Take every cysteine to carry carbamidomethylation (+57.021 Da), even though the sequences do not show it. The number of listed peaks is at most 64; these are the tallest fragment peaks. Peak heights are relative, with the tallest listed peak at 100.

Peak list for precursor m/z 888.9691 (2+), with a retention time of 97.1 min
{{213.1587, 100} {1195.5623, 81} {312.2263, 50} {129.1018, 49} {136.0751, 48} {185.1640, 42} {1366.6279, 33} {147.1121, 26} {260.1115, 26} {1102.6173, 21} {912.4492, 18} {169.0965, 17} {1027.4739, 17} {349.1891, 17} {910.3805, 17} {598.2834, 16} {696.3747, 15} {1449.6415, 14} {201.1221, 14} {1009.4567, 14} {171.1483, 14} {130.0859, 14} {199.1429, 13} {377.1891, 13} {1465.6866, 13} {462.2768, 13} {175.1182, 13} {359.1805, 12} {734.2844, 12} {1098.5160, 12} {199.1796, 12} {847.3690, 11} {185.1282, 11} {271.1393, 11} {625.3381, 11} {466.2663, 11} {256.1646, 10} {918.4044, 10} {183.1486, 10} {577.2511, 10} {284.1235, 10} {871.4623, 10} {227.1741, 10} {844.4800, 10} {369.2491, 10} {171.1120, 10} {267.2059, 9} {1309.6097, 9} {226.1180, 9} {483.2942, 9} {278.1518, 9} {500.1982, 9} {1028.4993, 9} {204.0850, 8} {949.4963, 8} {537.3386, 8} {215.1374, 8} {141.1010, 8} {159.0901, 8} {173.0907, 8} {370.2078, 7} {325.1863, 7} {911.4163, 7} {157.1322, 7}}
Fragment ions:
y1: 147.11
y2: 278.15
y3: 349.19
y4: 462.28
y5: 625.34
y6: 696.37
y8: 912.45
y9: 1027.47
y10: 1098.52
y11: 1195.56
y11^2: 598.28
y12: 1309.61
y13: 1366.63
y14: 1465.69
b2: 213.16
b3: 312.23
y1-H2O: 129.10
y1-NH3: 130.09
y9-H2O: 1009.46
b10-NH3: 949.50
a2: 185.16
int(PA-CO): 141.10
int(IA-CO): 157.13
int(PA): 169.10
int(VV-CO): 171.15
int(IA): 185.13
int(VV): 199.14
int(VVG): 256.16
int(VGN): 271.14
int(PAN(+0.98)): 284.12
int(LVVG): 369.25
int(VVGN): 370.21
int(PAN(+0.98)TN(+0.98)): 500.20
imm Y: 136.08
Best match: VLVVGNPAN(+0.98)TN(+0.98)AYIAMK
Probability correct: 90%
Not ruled out: none close
PTMs: deamidation on N9 and deamidation on N11
Formula: C79H129N19O25S
Matched intensity: 69%
Bond coverage: 14 of 16
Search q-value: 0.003
Neutral mass: 1775.924 Da
Order taken from the database: V1-L2, T10-N11

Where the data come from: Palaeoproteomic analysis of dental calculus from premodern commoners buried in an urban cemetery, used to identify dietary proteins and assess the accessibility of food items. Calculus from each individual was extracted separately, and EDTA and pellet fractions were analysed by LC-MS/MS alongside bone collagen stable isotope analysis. Sample conditions: organism: Homo sapiens; material: dental calculus (archaeological). Protein cleavage by trypsin. Acquisition details: instrument Q Exactive Plus, fragmentation HCD.